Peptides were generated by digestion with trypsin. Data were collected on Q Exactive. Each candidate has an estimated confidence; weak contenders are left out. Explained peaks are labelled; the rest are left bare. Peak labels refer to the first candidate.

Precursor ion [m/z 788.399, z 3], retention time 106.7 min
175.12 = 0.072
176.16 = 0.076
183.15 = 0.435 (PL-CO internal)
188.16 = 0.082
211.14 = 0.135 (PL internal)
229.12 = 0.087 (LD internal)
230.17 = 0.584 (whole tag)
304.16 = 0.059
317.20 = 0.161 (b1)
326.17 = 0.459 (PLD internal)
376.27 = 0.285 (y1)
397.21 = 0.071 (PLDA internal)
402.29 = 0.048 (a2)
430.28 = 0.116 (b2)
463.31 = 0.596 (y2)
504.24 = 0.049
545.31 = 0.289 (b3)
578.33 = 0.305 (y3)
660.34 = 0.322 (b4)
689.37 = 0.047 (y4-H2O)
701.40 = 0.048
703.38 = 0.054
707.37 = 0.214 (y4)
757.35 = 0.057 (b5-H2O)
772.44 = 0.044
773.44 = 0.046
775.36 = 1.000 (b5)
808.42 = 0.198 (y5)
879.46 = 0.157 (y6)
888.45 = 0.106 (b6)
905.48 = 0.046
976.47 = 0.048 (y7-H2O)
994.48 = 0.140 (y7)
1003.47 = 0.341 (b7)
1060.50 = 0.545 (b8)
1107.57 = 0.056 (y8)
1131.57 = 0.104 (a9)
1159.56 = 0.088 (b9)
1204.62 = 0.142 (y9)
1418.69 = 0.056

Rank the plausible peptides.
[+229.1629]-SLDDDLDGVPLDATEDSK[+229.1629] (0.99)